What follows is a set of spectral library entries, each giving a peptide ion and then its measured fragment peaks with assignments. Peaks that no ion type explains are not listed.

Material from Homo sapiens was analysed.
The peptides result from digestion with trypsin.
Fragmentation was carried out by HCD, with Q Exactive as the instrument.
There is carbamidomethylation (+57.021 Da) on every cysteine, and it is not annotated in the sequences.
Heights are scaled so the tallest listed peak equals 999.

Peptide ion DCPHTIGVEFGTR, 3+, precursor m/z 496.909
110.073, 401 immonium H / 120.082, 999 immonium F / 175.121, 367 y1 / 333.193, 276 y3 / 480.265, 436 y4
609.306, 250 y5 / 765.404, 270 y7 / 781.345, 192 b7 / 979.523, 115 y9
Confidence: 99%

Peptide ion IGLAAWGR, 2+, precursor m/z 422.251
86.097, 999 immonium L/I / 143.120, 48 a2 / 171.115, 132 b2 / 175.121, 71 y1 / 284.202, 48 b3
355.239, 40 b4 / 418.223, 63 y3 / 489.263, 153 y4 / 560.300, 234 y5 / 673.390, 85 y6
730.407, 245 y7
Confidence: 99%